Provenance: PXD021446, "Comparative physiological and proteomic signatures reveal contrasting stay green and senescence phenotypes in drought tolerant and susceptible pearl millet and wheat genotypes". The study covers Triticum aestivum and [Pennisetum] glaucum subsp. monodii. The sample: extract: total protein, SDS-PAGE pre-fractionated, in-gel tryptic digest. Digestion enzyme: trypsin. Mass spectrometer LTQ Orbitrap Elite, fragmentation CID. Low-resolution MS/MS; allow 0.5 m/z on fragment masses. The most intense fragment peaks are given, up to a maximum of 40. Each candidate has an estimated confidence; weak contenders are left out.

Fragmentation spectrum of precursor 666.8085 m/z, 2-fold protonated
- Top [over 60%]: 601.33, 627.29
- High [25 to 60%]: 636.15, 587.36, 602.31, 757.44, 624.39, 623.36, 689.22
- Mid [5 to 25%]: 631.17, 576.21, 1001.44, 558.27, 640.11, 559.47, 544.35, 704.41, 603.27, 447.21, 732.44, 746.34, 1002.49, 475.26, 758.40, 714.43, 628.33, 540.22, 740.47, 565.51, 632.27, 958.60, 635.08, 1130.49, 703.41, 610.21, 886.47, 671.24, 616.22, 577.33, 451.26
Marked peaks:
y6-NH3+	627.29
y5+	587.36
y7+	757.44
b6+	689.22
b5+	576.21
y9+	1001.44
b5-H2O+	558.27
b4+	447.21
b7+	746.34
y9+ 13C	1002.49
y7+ 13C	758.40
y6-NH3+ 13C	628.33
y10+	1130.49
y8+	886.47
b6-H2O+	671.24
Best hit: AMEDEIGPDGK[Carbamyl]K (likely); else AMEDEIGPDGKK[Carbamyl] (unlikely)
Positional isomers that this scan does not fully resolve.
Neutral mass: 1331.602 Da